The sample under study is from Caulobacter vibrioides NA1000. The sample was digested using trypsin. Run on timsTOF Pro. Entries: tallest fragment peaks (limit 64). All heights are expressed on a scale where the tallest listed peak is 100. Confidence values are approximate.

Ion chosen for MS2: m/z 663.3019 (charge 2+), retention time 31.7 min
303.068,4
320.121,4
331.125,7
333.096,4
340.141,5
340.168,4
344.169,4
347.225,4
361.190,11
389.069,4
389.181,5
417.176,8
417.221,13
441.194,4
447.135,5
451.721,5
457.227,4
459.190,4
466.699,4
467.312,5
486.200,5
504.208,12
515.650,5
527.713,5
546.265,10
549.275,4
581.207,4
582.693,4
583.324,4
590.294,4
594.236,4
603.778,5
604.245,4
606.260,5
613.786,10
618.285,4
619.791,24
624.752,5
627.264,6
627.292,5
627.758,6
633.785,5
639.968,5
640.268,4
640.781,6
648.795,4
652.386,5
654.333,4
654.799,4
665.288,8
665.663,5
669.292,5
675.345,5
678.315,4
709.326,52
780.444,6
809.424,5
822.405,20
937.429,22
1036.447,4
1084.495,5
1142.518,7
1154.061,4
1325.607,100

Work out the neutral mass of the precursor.
1324.589 Da; that is (m/z − 1.00728) times 2.

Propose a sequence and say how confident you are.
SPGFDLYEGGQR (0.90)

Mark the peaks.
int GFD = 320.121 | b4 = 389.181 | int PGFD = 417.176 | y4 = 417.221 | b5-H2O = 486.200 | b5 = 504.208 | y5 = 546.265 | y11²⁺ = 619.791 | p-NH3²⁺ = 654.799 | y6 = 709.326 | y7 = 822.405 | y8 = 937.429 | y9 = 1084.495 | p = 1325.607

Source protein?
LPS-assembly protein LptD (lptD, A0A0H3CA88), residues 605 to 616.

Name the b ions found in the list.
b4 and b5.